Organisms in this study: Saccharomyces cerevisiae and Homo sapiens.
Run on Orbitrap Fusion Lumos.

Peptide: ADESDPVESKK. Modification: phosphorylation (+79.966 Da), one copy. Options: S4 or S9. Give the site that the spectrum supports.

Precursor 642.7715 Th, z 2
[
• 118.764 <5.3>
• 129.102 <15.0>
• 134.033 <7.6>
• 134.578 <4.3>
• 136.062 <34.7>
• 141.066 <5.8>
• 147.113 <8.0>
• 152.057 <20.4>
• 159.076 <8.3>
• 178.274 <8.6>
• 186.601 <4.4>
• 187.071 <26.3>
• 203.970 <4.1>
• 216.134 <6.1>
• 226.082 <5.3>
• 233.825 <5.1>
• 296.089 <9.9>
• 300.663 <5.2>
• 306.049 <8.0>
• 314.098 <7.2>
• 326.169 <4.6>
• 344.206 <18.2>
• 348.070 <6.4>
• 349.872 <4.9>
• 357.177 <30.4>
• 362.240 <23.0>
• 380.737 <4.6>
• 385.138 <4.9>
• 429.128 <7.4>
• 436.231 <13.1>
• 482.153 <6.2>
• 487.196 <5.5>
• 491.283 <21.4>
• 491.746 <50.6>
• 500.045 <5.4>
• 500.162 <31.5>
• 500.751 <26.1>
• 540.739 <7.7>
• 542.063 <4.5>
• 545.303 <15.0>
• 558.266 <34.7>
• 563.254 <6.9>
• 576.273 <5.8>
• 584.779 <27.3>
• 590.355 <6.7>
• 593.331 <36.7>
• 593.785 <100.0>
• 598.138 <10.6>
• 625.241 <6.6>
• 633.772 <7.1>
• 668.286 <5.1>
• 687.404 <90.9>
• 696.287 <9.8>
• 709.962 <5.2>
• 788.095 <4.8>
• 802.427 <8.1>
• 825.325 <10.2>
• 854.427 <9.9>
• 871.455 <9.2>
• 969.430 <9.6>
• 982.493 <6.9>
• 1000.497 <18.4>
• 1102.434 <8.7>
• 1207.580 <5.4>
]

S4 carries the modification: ADES[+79.9663]DPVESKK. The evidence from y3+ at 362.240, y4+ at 491.283 and y6+ at 687.404 fits S4 and not S9.

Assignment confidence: very strong
Annotated peaks: y1-H2O+ 129.102; y1+ 147.113; a2+ 159.076; b2+ 187.071; int SK 216.134; int PVE 326.169; y6++ 344.206; y3+ 362.240; b4-H3PO4+ 385.138; y8-H3PO4++ 436.231; y4+ 491.283; b5-H3PO4+ 500.162; y9-H3PO4++ 500.751; y9-H2O++ 540.739; y10-H3PO4++ 558.266; y5+ 590.355; precursor-H3PO4++ 593.785; b5+ 598.138; precursor-H2O++ 633.772; y6+ 687.404; b7-H3PO4+ 696.287; y7+ 802.427; b8-H3PO4+ 825.325; y8-H3PO4+ 871.455; y8+ 969.430; y9-H3PO4+ 1000.497